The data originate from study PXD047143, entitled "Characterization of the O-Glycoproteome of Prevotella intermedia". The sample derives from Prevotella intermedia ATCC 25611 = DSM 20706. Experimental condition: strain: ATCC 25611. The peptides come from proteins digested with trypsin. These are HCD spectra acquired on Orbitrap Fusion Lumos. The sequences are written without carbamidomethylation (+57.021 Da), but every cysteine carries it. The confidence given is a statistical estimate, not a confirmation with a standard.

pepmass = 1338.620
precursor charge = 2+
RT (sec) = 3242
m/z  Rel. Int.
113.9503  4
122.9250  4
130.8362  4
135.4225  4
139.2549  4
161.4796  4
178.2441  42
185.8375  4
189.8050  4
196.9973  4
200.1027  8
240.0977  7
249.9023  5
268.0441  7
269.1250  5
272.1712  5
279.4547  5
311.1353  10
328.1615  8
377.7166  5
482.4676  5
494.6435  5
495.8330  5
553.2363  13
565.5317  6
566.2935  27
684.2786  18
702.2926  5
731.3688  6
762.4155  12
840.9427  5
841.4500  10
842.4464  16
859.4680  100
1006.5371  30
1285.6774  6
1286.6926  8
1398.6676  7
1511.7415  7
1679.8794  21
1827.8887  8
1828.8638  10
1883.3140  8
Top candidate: EQAQNMFGMQLNYDFPPVGNTFK
Est. probability: 90%
PTMs: none | Chemical formula: C120H174N30O36S2 | Share of listed intensity explained: 60% | Cleavages seen: 8 of 22 | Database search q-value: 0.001 | Measured neutral mass: 2675.225 Da | Order taken from the database: E1-M6, G8-Q10, N12-D14, P17-V18, G19-K23
Explained peaks:
  200.1027 int(QA)
  240.0977 b2-H2O
  311.1353 b3-H2O
  328.1615 int(QAQ)
  553.2363 b5-H2O
  566.2935 y5
  684.2786 b6-H2O
  702.2926 b6
  762.4155 y7
  841.4500 y8-H2O
  842.4464 y8-NH3
  859.4680 y8
  1006.5371 y9
  1398.6676 y12
  1511.7415 y13
  1827.8887 y16